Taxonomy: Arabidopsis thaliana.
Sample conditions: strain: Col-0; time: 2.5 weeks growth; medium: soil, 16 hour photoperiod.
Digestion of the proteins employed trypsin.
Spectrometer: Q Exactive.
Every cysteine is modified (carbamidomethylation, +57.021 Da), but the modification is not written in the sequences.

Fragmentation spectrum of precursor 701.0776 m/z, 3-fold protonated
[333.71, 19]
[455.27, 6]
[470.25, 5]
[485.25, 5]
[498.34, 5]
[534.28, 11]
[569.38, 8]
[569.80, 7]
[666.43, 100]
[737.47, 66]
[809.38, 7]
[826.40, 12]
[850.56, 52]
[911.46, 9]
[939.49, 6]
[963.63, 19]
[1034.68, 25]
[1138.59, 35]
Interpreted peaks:
* 333.71 = y6^2+
* 498.34 = y4
* 569.38 = y5
* 666.43 = y6
* 737.47 = y7
* 809.38 = b7-17
* 826.40 = b7
* 850.56 = y8
* 939.49 = b8
* 963.63 = y9
* 1034.68 = y10
* 1138.59 = b10
Match: NININEQLQALIAPAILPR (confidence 99%)
Chemical formula: C94H161N27O27
Mass error: +2.6 ppm
Bonds covered: 9 of 18
Order taken from the database: N1-Q7, I16-R19